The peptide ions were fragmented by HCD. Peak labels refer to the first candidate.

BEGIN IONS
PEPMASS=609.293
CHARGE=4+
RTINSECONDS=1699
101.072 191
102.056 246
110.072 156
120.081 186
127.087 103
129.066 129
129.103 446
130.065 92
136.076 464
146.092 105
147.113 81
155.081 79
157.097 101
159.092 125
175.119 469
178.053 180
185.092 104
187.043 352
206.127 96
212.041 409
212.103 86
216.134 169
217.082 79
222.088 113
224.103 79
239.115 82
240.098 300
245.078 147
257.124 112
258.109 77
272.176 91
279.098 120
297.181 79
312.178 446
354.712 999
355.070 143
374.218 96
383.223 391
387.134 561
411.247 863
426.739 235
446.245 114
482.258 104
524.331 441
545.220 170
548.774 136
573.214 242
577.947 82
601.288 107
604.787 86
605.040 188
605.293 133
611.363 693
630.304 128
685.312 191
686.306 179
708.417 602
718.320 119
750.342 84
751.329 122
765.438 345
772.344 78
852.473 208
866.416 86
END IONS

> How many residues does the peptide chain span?
Residue count: 20.

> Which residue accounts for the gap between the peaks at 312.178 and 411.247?
The spacing of 99.069 matches valine (V), whose residue mass is 99.068.

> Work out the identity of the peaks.
- a1, 101.07
- imm E, 102.06
- imm H, 110.07
- internal-GP-CO, 127.09
- imm Y, 136.08
- internal-GP, 155.08
- internal-PS-CO, 157.10
- imm W, 159.09
- y1, 175.12
- internal-PS, 185.09
- y3^2, 206.13
- internal-SK, 216.13
- internal-ES, 217.08
- b2-H2O, 239.12
- b2-NH3, 240.10
- internal-DE, 245.08
- b2, 257.12
- internal-QE, 258.11
- internal-YD, 279.10
- y5-H2O^2, 297.18
- y2, 312.18
- y6^2, 354.71
- y7-H2O^2, 374.22
- y7^2, 383.22
- b3-NH3, 387.13
- y3, 411.25
- y8^2, 426.74
- y9-H2O^2, 482.26
- y4, 524.33
- y10^2, 548.77
- b4-NH3, 573.21
- y15^3, 577.95
- p-H2O^4, 604.79
- p-NH3^4, 605.04
- p-NH3^4 M+1, 605.29
- y5, 611.36
- y11^2, 630.30
- b5-H2O, 685.31
- y6, 708.42
- b11-H2O^2, 718.32
- y13-NH3^2, 750.34
- y7, 765.44
- b6-H2O, 772.34
- y8, 852.47
- y15^2, 866.42

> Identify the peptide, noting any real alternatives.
{"QQM(ox)WISKQEYDESGPSIVHR": "99%"}

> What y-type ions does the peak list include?
y1, y2, y3, y4, y5, y6, y7, y8, y10, y11 and y15.

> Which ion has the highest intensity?
At m/z 354.712 the ion is y6^2, which denotes the last 6 residues (PSIVHR), charge 2+.

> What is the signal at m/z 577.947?
The peak at m/z 577.947 is y15^3: the last 15 residues (SKQEYDESGPSIVHR), charge 3+.

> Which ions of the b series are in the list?
b2.